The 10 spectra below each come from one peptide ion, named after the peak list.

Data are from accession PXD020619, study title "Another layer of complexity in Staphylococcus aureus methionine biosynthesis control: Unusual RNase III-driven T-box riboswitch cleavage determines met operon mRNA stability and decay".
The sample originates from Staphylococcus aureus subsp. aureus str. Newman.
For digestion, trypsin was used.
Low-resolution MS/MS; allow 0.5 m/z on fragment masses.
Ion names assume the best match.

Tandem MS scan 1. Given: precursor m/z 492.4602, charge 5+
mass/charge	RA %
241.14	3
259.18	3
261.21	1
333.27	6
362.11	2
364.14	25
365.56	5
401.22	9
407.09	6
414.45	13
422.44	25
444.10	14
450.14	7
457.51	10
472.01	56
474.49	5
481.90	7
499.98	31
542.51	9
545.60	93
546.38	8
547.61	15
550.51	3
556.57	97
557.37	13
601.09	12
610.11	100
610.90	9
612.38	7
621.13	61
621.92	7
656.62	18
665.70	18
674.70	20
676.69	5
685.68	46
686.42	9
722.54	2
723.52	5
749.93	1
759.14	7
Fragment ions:
422.44 → y(7)++
472.01 → y(8)++ +V
545.60 → y(9)++ +F
610.11 → y(10)++ +E
407.09 → y(10)+++
674.70 → y(11)++ +E
450.14 → y(11)+++
499.98 → b(9)++
556.57 → b(10)++ +L
621.13 → b(11)++ +E
414.45 → b(11)+++
685.68 → b(12)++ +E
457.51 → b(12)+++
759.14 → b(13)++ +F
Peptide candidates:
* GKNIHPTYSLEEFVNSLEKPR 90%

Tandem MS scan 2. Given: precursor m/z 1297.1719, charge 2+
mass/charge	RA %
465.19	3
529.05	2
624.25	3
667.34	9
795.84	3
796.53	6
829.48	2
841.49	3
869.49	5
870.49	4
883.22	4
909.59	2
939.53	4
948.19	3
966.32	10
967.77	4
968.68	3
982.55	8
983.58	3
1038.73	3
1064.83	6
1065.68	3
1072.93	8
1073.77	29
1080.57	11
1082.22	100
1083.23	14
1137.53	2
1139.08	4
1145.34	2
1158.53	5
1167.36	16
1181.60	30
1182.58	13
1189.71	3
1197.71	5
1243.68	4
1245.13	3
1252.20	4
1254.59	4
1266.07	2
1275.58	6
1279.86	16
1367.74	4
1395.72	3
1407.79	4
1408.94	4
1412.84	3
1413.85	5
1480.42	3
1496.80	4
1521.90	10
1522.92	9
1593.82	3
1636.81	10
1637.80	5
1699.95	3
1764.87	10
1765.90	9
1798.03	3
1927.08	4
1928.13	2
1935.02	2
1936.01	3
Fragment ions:
465.19 → y(4)
667.34 → y(6) +TT
796.53 → y(7) +E
909.59 → y(8) +L
966.32 → y(9) +G
1080.57 → y(10) +N
1181.60 → y(11) +T
1407.79 → y(13) +II
1521.90 → y(14) +N
1636.81 → y(15) +D
1764.87 → y(16) +K
883.22 → y(16)++
1935.02 → y(18) +GI
1082.22 → y(20)++ +PM
1167.36 → y(22)++ +GI
829.48 → b(8)
1412.84 → b(13)
1798.03 → b(17)
1927.08 → b(18) +E
1395.72 → b(13)-NH3
1496.80 → b(14)-NH3
1182.58 → y(11) isotope
1408.94 → y(13) isotope
1522.92 → y(14) isotope
1637.80 → y(15) isotope
1765.90 → y(16) isotope
1928.13 → b(18) isotope
1936.01 → y(18) isotope
Peptide candidates:
* LFGIPMGIKDNIITNGLETTC(+57.02)ASK 99%

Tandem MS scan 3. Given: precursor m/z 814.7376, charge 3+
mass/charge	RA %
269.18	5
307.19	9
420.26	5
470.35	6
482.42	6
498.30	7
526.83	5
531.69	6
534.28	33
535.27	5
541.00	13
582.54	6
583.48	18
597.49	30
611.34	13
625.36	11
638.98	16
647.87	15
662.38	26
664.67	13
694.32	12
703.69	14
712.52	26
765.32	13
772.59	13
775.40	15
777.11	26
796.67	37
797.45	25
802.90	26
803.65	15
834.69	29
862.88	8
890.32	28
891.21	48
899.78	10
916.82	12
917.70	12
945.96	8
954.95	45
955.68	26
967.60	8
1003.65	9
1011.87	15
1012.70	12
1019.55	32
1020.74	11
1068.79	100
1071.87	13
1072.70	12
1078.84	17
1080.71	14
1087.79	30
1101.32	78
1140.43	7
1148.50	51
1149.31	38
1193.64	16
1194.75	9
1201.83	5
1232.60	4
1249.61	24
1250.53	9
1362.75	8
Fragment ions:
307.19 → y(2) +C(+57.02)K
420.26 → y(3) +I
534.28 → y(4) +N
662.38 → y(5) +Q
775.40 → y(6) +I
890.32 → y(7) +D
1019.55 → y(8) +E
1148.50 → y(9) +E
1249.61 → y(10) +T
625.36 → y(10)++
1362.75 → y(11) +L
916.82 → y(15)++
1087.79 → y(18)++ +NDL
269.18 → b(2) +MH
498.30 → b(4) +ND
967.60 → b(8)
541.00 → b(9)++ +L
1193.64 → b(10) +L
597.49 → b(10)++
647.87 → b(11)++ +T
712.52 → b(12)++ +E
777.11 → b(13)++ +E
834.69 → b(14)++ +D
891.21 → b(15)++ +I
954.95 → b(16)++ +Q
1011.87 → b(17)++ +N
1068.79 → b(18)++ +I
1232.60 → y(10)-NH3
638.98 → b(11)-H2O++
945.96 → b(16)-H2O++
611.34 → b(5) or y(15)+++
535.27 → y(4) isotope
1020.74 → y(8) isotope
1149.31 → y(9) isotope
1194.75 → b(10) isotope
1250.53 → y(10) isotope
Peptide candidates:
* MHNDLKEVLLTEEDIQNIC(+57.02)K 99%

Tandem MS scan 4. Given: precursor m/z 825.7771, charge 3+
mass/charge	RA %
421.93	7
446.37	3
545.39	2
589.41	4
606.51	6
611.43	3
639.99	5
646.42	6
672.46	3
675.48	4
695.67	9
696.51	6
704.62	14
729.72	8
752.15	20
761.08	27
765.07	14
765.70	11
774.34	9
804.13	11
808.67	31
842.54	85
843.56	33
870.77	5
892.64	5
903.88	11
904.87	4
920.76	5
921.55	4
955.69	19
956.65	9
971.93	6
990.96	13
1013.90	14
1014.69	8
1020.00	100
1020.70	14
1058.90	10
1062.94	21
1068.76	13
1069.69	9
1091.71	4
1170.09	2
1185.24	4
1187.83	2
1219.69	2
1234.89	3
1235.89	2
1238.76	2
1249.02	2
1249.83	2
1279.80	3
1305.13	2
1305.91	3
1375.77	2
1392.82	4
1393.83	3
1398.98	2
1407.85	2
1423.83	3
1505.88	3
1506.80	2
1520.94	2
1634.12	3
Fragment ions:
545.39 → y(5)
646.42 → y(6) +T
842.54 → y(8) +PV
421.93 → y(8)++
955.69 → y(9) +I
1068.76 → y(10) +L
675.48 → b(6)
774.34 → b(7) +V
611.43 → b(11)++
639.99 → b(12)++ +G
1407.85 → b(13) +E
704.62 → b(13)++
1520.94 → b(14) +L
761.08 → b(14)++
695.67 → b(13)-H2O++
752.15 → b(14)-H2O++
808.67 → b(15)-H2O++
843.56 → y(8) isotope
956.65 → y(9) isotope
1069.69 → y(10) isotope
Peptide candidates:
* KIGM(+15.99)TQVFGENGELIPVTVVEAK 99%

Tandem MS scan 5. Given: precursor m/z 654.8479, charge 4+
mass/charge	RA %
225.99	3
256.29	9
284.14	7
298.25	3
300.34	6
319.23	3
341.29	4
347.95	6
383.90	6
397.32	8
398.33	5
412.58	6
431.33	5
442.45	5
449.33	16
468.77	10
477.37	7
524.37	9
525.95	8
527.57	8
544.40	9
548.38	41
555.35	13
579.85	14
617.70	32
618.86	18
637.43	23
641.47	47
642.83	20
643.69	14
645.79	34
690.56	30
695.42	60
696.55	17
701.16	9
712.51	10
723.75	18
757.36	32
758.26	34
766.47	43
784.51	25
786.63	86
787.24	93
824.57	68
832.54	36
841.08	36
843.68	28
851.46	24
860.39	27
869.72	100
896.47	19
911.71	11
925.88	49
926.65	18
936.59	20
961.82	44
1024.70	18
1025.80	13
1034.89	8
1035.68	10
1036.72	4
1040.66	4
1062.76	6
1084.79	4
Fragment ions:
449.33 → y(4)
548.38 → y(5) +V
695.42 → y(6) +F
766.47 → y(7) +A
383.90 → y(7)++
936.59 → y(9) +GL
832.54 → y(17)++
256.29 → b(5)++
824.57 → b(8) +TIV
477.37 → b(9)++ +E
841.08 → b(17)++
869.72 → b(18)++ +G
925.88 → b(19)++ +L
961.82 → b(20)++ +A
1084.79 → b(22)++ +FV
431.33 → y(4)-H2O
696.55 → y(6) isotope
Peptide candidates:
* IKPGDTIVEPTSGNTGIGLAFVC(+57.02)AAK 90%

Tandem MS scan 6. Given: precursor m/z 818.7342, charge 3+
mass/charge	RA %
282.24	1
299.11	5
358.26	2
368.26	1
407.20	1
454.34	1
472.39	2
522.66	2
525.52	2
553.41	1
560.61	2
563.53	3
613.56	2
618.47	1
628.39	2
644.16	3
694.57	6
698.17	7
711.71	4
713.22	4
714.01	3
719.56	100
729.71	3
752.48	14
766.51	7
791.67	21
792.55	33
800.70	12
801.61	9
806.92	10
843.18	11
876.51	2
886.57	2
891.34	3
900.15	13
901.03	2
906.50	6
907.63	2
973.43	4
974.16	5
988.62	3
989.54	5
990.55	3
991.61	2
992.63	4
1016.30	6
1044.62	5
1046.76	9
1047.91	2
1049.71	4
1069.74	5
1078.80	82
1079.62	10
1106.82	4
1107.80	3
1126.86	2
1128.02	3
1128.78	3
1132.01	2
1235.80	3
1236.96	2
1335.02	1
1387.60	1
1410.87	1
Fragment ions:
1044.62 → y(10)
694.57 → y(13)++ +PFV
843.18 → y(16)++ +PEA
900.15 → y(17)++ +N
973.43 → y(18)++ +M(+15.99)
1078.80 → y(20)++ +PL
719.56 → y(20)+++
1128.02 → y(21)++ +V
752.48 → y(21)+++ or b(7)-H2O
Peptide candidates:
* QAVPLM(+15.99)NPEAPFVGTGM(+15.99)EHVAAR 98%

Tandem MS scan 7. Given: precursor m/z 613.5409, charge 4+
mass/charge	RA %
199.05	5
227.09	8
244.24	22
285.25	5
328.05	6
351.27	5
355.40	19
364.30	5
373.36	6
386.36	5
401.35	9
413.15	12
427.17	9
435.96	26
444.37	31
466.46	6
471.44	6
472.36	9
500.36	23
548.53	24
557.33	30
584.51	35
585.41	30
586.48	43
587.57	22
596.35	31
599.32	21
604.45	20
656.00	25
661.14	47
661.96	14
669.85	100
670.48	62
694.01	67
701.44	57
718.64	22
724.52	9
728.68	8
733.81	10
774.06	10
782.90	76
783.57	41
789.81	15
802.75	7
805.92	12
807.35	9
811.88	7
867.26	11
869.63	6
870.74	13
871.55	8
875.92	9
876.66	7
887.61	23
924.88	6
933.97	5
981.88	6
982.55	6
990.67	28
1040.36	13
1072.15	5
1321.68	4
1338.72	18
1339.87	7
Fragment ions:
244.24 → y(2) +PK
373.36 → y(3) +E
472.36 → y(4) +V
586.48 → y(5) +N
701.44 → y(6) +D
351.27 → y(6)++
887.61 → y(7) +W
444.37 → y(7)++
557.33 → y(9)++ +PE
1338.72 → b(10)
669.85 → b(10)++
718.64 → b(11)++ +P
782.90 → b(12)++ +E
875.92 → b(13)++ +W
990.67 → b(15)++ +DN
1040.36 → b(16)++ +V
355.40 → y(3)-H2O
869.63 → y(7)-H2O
548.53 → y(9)-H2O++
1321.68 → b(10)-NH3
661.14 → b(10)-H2O++
774.06 → b(12)-H2O++
867.26 → b(13)-H2O++
587.57 → y(5) isotope
1339.87 → b(10) isotope
Peptide candidates:
* WFNTNYHYIVPEWDNVEPK 90%

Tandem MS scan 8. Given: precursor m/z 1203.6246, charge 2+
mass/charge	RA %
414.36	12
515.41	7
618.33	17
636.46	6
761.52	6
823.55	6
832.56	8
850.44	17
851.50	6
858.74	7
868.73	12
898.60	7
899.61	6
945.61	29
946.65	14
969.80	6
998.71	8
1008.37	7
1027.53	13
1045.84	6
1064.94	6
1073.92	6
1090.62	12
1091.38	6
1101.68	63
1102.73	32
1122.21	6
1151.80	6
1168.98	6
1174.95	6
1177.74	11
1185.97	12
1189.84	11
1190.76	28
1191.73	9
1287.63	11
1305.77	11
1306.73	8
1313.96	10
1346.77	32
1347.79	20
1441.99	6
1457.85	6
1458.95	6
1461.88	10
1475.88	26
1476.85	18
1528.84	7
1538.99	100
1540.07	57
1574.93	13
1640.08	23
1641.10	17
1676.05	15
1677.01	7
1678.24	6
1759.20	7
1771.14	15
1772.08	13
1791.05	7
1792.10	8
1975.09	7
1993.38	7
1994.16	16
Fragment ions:
414.36 → y(4)
858.74 → y(8)
945.61 → y(9) +S
1101.68 → y(11) +GV
1313.96 → y(13) +LV
1441.99 → y(14) +Q
1538.99 → y(15) +P
1640.08 → y(16) +T
1771.14 → y(17) +M
636.46 → b(5)
1305.77 → b(11)
1461.88 → b(13) +GV
618.33 → b(5)-H2O
850.44 → b(7)-H2O
1287.63 → b(11)-H2O
1975.09 → b(18)-H2O
851.50 → b(7)-H2O isotope
946.65 → y(9) isotope
1102.73 → y(11) isotope
1306.73 → b(11) isotope
1540.07 → y(15) isotope
1641.10 → y(16) isotope
1772.08 → y(17) isotope
Peptide candidates:
* ETYEIMTPQLVGVSTTELPLGK 90%

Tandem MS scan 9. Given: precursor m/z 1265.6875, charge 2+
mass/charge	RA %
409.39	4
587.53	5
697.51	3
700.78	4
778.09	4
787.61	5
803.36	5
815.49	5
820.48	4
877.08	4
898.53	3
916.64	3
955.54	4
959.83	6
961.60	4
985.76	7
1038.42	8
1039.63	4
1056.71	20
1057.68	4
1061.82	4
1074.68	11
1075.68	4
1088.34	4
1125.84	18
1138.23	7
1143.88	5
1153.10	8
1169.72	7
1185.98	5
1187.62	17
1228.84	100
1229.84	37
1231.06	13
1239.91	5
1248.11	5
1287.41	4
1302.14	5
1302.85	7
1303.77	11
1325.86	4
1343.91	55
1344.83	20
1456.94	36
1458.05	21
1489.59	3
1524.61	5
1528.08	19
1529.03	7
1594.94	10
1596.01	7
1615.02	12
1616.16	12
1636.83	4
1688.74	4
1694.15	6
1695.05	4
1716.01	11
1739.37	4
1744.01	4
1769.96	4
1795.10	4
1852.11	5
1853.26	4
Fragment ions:
587.53 → y(5)
787.61 → y(7) +SI
959.83 → y(9) +TA
1228.84 → y(12) +PAT
1343.91 → y(13) +D
1456.94 → y(14) +L
1528.08 → y(15) +A
1615.02 → y(16) +S
1716.01 → y(17) +T
815.49 → b(7)
916.64 → b(8) +T
1074.68 → b(10) +SA
1187.62 → b(11) +L
1302.85 → b(12) +D
1744.01 → b(17)
1325.86 → y(13)-H2O
898.53 → b(8)-H2O
1056.71 → b(10)-H2O
1169.72 → b(11)-H2O
1057.68 → b(10)-H2O isotope
1075.68 → b(10) isotope
1229.84 → y(12) isotope
1344.83 → y(13) isotope
1458.05 → y(14) isotope
1529.03 → y(15) isotope
1616.16 → y(16) isotope
Peptide candidates:
* ILLC(+57.02)DEATSALDPATTASILTLLK 90%

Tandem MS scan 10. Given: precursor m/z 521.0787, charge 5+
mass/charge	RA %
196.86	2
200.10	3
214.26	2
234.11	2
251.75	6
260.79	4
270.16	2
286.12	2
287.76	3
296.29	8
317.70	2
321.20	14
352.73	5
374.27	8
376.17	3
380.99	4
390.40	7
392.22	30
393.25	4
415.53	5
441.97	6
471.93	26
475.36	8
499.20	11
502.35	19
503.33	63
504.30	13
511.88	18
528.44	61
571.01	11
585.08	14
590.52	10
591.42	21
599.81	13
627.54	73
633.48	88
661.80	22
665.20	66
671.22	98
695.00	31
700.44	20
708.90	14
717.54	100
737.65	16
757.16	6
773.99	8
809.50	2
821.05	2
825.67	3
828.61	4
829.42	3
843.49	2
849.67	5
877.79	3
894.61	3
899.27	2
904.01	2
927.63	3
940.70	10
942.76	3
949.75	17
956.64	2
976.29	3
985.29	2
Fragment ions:
321.20 → y(3) +SSK
392.22 → y(4) +A
260.79 → y(5)++ +Q
591.42 → y(6) +A
296.29 → y(6)++
352.73 → y(7)++ +L
717.54 → y(14)++
773.99 → y(15)++ +I
894.61 → y(17)++ +QI
471.93 → b(8)++
528.44 → b(9)++ +I
585.08 → b(10)++ +I
757.16 → b(13)++ +DDN
849.67 → b(15)++ +KG
899.27 → b(16)++ +V
599.81 → b(16)+++
949.75 → b(17)++ +T
633.48 → b(17)+++
671.22 → b(18)+++ +L
695.00 → b(19)+++ +A
737.65 → b(20)+++ +Q
374.27 → y(4)-H2O
502.35 → y(5)-H2O
940.70 → b(17)-H2O++
393.25 → y(4) isotope
Peptide candidates:
* SNKHIYAQIIDDNKGVTLAQASSK 99%